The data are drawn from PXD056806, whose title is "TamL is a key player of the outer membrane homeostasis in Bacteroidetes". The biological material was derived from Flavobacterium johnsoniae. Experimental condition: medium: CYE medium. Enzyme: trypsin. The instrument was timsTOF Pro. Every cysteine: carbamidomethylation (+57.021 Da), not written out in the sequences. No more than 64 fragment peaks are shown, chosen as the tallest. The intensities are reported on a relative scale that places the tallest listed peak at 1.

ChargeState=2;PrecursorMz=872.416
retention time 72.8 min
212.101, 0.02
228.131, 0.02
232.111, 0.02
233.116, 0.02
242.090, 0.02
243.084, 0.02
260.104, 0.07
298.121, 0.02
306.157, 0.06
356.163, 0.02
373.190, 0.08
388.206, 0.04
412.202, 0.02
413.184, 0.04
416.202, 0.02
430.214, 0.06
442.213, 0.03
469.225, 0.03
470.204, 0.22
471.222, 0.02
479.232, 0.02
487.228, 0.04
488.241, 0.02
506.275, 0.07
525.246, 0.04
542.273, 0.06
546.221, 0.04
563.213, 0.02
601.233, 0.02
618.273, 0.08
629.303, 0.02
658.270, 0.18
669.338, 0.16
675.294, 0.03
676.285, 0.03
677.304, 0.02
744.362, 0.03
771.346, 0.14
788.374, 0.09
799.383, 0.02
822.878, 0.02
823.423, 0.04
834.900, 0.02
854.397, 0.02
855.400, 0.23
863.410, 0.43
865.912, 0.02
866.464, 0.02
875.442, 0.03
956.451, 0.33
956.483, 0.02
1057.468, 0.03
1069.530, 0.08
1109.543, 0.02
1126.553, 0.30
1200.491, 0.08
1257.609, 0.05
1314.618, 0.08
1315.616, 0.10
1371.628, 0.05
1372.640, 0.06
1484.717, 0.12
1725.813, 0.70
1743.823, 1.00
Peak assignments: 232.111 = a(2); 243.084 = b(2)-NH3; 260.104 = b(2); 306.157 = y(2); 356.163 = b(3)-NH3; 373.190 = b(3); 412.202 = b(4)-H2O; 413.184 = b(4)-NH3; 430.214 = b(4); 469.225 = b(5)-H2O; 470.204 = b(5)-NH3; 487.228 = b(5); 506.275 = y(4); 618.273 = b(6); 629.303 = y(11) 2+; 658.270 = b(7)-NH3; 669.338 = y(5); 675.294 = b(7); 771.346 = b(8)-NH3; 788.374 = b(8); 799.383 = y(15)-H2O 2+; 855.400 = y(7); 863.410 = parent-H2O 2+; 956.451 = y(8); 1057.468 = b(11)-H2O; 1069.530 = y(9); 1109.543 = y(10)-NH3; 1126.553 = y(10); 1257.609 = y(11); 1314.618 = y(12); 1315.616 = y(12) isotope; 1371.628 = y(13); 1372.640 = y(13) isotope; 1484.717 = y(14); 1743.823 = parent
Candidates:
1. QMLGGMGITGEYSIMR: secure
Modified residues: none | Measured neutral mass: 1742.817 Da | Order taken from the database: Q1-M2, G10-E11, S13-I14, M15-R16